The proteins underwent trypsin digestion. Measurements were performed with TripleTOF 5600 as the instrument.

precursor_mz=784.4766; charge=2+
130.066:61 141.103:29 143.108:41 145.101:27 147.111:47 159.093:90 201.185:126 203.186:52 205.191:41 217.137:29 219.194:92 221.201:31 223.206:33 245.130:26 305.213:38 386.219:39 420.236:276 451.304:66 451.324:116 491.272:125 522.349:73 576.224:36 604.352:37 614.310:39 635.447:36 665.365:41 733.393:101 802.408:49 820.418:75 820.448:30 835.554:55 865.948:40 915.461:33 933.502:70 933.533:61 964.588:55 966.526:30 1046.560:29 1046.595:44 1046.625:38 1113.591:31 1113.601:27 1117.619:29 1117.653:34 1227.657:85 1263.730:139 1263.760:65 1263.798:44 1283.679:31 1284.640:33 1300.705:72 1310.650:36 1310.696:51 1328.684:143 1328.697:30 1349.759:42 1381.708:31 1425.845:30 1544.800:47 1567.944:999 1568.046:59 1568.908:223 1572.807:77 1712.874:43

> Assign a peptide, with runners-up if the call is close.
[iTRAQ8plex]-DALESLLAK[iTRAQ8plex] (99%)

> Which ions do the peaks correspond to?
b(1) (420.236) | y(1) (451.324) | b(2) (491.272) | y(2) (522.349) | b(3) (604.352) | y(3) (635.447) | b(4) (733.393) | b(5)-H2O (802.408) | b(5) (820.448) | y(5) (835.554) | b(6) (933.533) | y(6) (964.588) | b(7) (1046.595) | b(8) (1117.653) | p (1567.944)

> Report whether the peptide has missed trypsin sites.
No site was missed.

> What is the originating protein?
Cystathionine beta-lyase, chloroplastic (Ahy_A06g026877, A0A445CM19), residues 217 to 225 (not unique: other genes encoding it, 1).